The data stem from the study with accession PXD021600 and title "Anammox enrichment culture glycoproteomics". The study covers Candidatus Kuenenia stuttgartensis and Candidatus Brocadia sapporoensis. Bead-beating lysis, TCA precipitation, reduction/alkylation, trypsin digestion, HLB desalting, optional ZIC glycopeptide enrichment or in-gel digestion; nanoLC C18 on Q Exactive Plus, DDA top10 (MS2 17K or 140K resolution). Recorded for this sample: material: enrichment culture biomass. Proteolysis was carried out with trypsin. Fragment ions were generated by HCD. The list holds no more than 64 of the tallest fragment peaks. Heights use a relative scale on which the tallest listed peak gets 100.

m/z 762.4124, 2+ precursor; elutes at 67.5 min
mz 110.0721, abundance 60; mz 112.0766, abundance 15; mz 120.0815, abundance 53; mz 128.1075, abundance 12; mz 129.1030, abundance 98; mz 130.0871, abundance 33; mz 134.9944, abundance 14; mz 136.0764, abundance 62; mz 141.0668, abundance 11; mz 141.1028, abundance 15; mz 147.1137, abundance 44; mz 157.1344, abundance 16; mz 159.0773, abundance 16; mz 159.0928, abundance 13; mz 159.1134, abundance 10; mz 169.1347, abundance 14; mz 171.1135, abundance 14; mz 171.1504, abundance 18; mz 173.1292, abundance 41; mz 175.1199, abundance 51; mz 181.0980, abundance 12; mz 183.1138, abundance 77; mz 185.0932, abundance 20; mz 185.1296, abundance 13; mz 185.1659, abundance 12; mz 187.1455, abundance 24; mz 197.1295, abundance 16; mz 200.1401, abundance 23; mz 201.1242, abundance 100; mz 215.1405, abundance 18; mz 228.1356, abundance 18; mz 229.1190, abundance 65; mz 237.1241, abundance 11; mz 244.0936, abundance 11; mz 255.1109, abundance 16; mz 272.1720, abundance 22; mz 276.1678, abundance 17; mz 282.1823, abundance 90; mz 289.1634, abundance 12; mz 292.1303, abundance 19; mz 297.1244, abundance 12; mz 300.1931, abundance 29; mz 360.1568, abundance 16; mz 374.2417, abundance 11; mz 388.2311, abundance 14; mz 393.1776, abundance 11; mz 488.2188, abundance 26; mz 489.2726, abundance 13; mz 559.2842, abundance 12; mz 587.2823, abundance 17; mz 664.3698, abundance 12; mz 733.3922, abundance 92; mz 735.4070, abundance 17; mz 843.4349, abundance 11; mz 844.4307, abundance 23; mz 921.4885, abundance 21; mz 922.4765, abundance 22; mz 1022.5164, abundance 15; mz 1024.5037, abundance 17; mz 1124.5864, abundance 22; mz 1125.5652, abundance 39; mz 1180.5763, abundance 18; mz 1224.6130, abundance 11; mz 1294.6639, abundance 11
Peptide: VTVVTYQPFDQVK
Confidence in the match: confident
Share of listed intensity explained: 56%; Cleavages seen: 7 of 12; Specificity: one end was not made by the enzyme; Residues the ladder does not order: V1-T2, T5-Q7, P8-F9, Q11-V12
Labelled peaks:
* 120.0815 = immonium F
* 129.1030 = y1-18
* 130.0871 = y1-17
* 136.0764 = immonium Y
* 147.1137 = y1
* 173.1292 = a2
* 183.1138 = b2-18
* 200.1401 = internal QV-28
* 201.1242 = b2
* 228.1356 = internal QV
* 244.0936 = internal DQ
* 282.1823 = b3-18
* 292.1303 = internal YQ
* 300.1931 = b3
* 360.1568 = internal PFD
* 374.2417 = y3
* 393.1776 = internal TYQ
* 488.2188 = internal QPFD
* 489.2726 = y4
* 587.2823 = internal PFDQV
* 733.3922 = y6
* 843.4349 = y7-18
* 844.4307 = y7-17
* 1125.5652 = y9